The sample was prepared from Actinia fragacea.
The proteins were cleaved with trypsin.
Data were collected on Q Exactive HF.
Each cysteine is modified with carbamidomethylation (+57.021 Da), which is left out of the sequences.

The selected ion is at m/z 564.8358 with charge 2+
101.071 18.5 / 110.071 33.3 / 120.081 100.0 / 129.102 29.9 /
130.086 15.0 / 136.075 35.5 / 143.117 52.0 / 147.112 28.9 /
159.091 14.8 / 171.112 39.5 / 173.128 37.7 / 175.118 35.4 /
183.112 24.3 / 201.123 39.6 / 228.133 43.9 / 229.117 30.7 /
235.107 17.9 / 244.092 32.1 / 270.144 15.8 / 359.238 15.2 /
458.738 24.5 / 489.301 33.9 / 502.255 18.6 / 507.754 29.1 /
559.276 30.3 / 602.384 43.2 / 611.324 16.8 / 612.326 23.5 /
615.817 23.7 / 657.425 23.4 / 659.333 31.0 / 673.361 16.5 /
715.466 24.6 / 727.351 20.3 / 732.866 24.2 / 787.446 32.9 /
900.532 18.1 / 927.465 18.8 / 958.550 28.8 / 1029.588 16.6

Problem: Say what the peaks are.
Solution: y1 147.11; y4 489.30; y5 602.38; y6 715.47; y8 958.55; y9 1029.59; b2 171.11; y1-H2O 129.10; y1-NH3 130.09; a2 143.12; immonium Q 101.07

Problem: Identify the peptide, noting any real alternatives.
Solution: VADQILTQLK, probability 99%

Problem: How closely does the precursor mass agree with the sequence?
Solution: Error in ppm: +1.8 (calculated m/z 564.8348).

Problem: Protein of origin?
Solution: Exportin-1 (LOC116299231, A0A6P8I9B7, Actinia tenebrosa), residues 43 to 52.